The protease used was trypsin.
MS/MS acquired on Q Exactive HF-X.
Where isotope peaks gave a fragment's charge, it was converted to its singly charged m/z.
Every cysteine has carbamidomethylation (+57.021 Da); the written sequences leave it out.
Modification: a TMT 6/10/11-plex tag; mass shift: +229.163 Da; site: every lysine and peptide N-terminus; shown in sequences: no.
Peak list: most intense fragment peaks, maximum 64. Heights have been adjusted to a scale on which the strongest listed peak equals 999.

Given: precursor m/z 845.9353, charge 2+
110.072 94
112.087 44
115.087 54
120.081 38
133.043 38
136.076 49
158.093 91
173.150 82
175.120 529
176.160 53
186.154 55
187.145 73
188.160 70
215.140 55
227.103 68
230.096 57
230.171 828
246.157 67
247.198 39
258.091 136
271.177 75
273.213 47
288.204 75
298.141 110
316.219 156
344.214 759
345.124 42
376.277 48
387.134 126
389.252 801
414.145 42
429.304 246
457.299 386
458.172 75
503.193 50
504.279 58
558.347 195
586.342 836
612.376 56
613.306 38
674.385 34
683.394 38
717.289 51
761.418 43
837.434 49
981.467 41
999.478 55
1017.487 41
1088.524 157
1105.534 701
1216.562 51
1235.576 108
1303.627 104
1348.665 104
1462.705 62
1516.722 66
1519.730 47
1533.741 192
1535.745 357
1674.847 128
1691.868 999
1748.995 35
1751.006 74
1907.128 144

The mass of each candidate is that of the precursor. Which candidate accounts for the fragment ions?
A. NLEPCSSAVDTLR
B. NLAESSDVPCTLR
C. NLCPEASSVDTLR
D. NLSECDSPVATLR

Select A (NLEPCSSAVDTLR). b and y ions with a match: 13 for A, 6 for B, 8 for C and 6 for D.

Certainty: almost certain
Fragment ions: R-NH3 immonium at 112.087; C(cam) immonium at 133.043; y1-NH3 at 158.093; y1 at 175.120; int. TL-CO at 187.145; int. TL at 215.140; int. EP at 227.103; int. PC-CO at 230.096; intact tag at 230.171; int. PC at 258.091; y2-NH3 at 271.177; y2 at 288.204; a1 at 316.219; b1 at 344.214; int. PCS at 345.124; int. EPC at 387.134; y3 at 389.252; a2 at 429.304; b2 at 457.299; int. PCSSA at 503.193; y4 at 504.279; a3 at 558.347; b3 at 586.342; y6 at 674.385; b4 at 683.394; y7 at 761.418; b7-H2O at 999.478; b7 at 1017.487; b8 at 1088.524; y10 at 1105.534; y11-H2O at 1216.562